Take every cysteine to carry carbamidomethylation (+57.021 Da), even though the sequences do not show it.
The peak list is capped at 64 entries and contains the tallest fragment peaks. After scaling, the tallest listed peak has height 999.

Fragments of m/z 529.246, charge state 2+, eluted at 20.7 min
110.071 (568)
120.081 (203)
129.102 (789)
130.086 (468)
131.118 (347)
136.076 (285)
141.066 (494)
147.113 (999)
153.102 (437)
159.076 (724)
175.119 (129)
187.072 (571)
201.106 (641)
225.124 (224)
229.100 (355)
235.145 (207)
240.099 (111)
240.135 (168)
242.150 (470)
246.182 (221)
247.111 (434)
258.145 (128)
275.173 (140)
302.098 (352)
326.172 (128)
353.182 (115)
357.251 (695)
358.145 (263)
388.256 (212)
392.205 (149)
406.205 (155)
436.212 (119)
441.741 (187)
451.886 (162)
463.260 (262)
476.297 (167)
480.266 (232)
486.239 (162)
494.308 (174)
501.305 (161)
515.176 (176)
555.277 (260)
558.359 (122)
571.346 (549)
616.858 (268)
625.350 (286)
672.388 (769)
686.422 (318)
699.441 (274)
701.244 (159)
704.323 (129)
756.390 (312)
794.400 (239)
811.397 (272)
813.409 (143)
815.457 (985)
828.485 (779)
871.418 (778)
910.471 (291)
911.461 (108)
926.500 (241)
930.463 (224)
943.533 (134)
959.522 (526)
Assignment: GEDMMHPLK [secure, 99%]
Mods: none | Elemental formula: C44H72N12O14S2 | Share of listed intensity explained: 35% | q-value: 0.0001 | Protein: DnaJ homolog subfamily A member 2 (Dnaja2, Q9QYJ0) | Location: 113-121 | Order taken from the database: G1-E2, P7-L8
Assignments: {"y1": 147.113, "y3": 357.251, "y4": 494.308, "y5": 625.350, "y6": 756.390, "y7": 871.418, "y7^2": 436.212, "b2": 187.072, "b3": 302.098, "b6": 701.244, "y1-H2O": 129.102, "y1-NH3": 130.086, "y4-H2O": 476.297, "a2": 159.076, "int DMMH": 515.176, "immonium H": 110.071}

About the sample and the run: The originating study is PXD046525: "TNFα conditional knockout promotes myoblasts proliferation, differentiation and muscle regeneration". Species of origin: Mus musculus. Sample conditions: material: primary myoblasts; genotype: floxed control (Tnf flox); time: 2 days differentiation; extract: cytoplasmic protein fraction. The peptides result from digestion with trypsin. Instrument = Orbitrap Exploris 480; fragmentation = HCD.